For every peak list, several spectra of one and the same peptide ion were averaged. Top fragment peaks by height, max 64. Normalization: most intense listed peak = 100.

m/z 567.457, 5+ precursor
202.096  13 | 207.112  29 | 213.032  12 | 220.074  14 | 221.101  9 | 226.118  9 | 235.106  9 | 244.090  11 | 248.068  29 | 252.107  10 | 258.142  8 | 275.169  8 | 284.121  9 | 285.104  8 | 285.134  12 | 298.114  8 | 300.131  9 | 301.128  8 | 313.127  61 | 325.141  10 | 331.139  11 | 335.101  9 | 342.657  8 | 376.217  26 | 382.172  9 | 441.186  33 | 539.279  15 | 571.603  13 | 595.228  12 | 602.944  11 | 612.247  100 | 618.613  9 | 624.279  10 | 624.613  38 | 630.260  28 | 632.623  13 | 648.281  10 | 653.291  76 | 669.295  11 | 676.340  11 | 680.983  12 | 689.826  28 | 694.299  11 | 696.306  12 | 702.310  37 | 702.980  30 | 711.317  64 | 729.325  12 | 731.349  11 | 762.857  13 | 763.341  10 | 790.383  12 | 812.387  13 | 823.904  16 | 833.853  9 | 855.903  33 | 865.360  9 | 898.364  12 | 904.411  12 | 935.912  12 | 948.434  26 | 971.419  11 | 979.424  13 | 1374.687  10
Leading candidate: W[Oxidation]QQGNVFSC[Carbamidomethyl]SVM[Oxidation]HEALHNHYTQK - 70% or W[Oxidation]QQGNVFSC[Carbamidomethyl]SVMHEALH[Oxidation]NHYTQK - 15% or W[Oxidation]QQGNVFSC[Carbamidomethyl]SVMH[Oxidation]EALHNHYTQK - 15%
Same sequence; the site is what is uncertain.
Peak labels for the first candidate: 275.169 -> y2 +QK | 376.217 -> y3 +T | 539.279 -> y4 +Y | 676.340 -> y5 +H | 226.118 -> y5+++ | 790.383 -> y6 +N | 762.857 -> y12++ | 812.387 -> y13++ +V | 855.903 -> y14++ +S | 935.912 -> y15++ +C[Carbamidomethyl] | 624.279 -> y15+++ | 979.424 -> y16++ +S | 653.291 -> y16+++ | 702.310 -> y17+++ +F | 331.139 -> b2 +W[Oxidation]Q | 630.260 -> b5 +QGN | 729.325 -> b6 +V | 258.142 -> y2-NH3 | 823.904 -> y14-CH4SO++ | 313.127 -> b2-H2O | 441.186 -> b3-H2O | 612.247 -> b5-H2O | 711.317 -> b6-H2O | 207.112 -> internal FS-CO | 220.074 -> internal SC[Carbamidomethyl]-CO | 235.106 -> internal FS | 248.068 -> internal SC[Carbamidomethyl] | 252.107 -> internal HN | 285.104 -> internal M[Oxidation]H | 300.131 -> internal QGN | 301.128 -> internal HY | 335.101 -> internal SC[Carbamidomethyl]S

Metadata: Peptide fragmentation: HCD.